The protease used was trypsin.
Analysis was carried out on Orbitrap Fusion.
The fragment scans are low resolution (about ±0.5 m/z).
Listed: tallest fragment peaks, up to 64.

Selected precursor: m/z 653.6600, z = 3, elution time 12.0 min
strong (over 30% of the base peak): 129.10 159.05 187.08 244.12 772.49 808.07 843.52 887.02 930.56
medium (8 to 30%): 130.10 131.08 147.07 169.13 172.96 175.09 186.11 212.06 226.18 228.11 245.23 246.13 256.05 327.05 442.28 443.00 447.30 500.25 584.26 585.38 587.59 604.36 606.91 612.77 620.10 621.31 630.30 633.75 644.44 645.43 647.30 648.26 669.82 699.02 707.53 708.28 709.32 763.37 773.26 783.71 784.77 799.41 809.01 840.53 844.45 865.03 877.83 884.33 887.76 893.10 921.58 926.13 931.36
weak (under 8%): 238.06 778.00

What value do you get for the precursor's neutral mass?
1957.958 Da = 3 × (m/z − 1.00728).

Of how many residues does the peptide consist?
Its length is 19 residues.

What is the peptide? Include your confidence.
- VSSAAESDRPVTETSPTPK, 0.99

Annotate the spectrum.
129.10 is y1-H2O | 147.07 is y1 | 159.05 is a2 | 169.13 is b2-H2O | 187.08 is b2 | 244.12 is y2 | 256.05 is b3-H2O | 327.05 is b4-H2O or y3-H2O | 442.28 is y4 | 606.91 is y11^2 | 630.30 is y6 | 772.49 is y14^2 | 808.07 is y15^2 or b16^2 | 843.52 is y16^2 | 887.02 is y17^2 | 930.56 is y18^2

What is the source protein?
Titin (clone 1.14, B7Z0I8, Drosophila melanogaster), residues 1445 to 1463.

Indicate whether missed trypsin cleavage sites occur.
None were missed.

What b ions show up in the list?
b2.

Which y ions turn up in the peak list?
y1, y2, y4, y6, y11, y14, y16, y17 and y18.